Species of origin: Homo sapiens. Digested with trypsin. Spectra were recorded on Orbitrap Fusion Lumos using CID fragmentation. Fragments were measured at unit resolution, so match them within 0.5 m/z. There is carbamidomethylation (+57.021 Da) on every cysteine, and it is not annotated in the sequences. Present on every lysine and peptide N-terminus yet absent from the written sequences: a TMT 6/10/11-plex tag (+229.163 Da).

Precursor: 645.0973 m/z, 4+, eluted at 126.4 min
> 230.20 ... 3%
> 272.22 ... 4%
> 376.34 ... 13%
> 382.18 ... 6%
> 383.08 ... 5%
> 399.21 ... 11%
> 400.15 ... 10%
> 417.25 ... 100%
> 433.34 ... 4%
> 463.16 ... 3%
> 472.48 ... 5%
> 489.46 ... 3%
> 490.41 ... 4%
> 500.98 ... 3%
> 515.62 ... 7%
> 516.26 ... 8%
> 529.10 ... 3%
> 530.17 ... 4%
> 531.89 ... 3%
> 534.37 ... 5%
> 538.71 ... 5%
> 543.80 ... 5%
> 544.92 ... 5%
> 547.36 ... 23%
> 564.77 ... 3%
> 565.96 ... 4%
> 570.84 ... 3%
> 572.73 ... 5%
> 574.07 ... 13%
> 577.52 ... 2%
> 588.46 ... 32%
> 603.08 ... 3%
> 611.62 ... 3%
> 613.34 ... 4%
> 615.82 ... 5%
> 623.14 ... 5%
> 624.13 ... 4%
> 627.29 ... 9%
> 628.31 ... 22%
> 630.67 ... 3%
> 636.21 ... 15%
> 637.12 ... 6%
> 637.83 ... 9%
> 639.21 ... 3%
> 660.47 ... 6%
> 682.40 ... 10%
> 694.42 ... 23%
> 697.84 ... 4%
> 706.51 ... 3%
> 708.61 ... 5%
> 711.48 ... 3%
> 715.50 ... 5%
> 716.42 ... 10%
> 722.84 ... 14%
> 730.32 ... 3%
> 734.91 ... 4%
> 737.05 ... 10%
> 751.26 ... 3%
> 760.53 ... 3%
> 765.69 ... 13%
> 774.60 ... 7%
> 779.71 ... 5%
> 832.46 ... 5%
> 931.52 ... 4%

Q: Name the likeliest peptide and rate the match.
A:
#1 EIGWTDVGGWTGQGGSILGTK - 99%

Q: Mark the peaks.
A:
376.34 → y1
516.26 → y3-H2O or b7++
534.37 → y3
574.07 → y10++
715.50 → b4
716.42 → b11++
737.05 → y13-H2O++
760.53 → y5
765.69 → y14-H2O++
774.60 → y14++
931.52 → b6

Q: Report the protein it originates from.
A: ATP-dependent 6-phosphofructokinase, platelet type (PFKP, Q01813), residues 460 to 480.

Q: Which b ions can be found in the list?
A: b4, b6 and b11.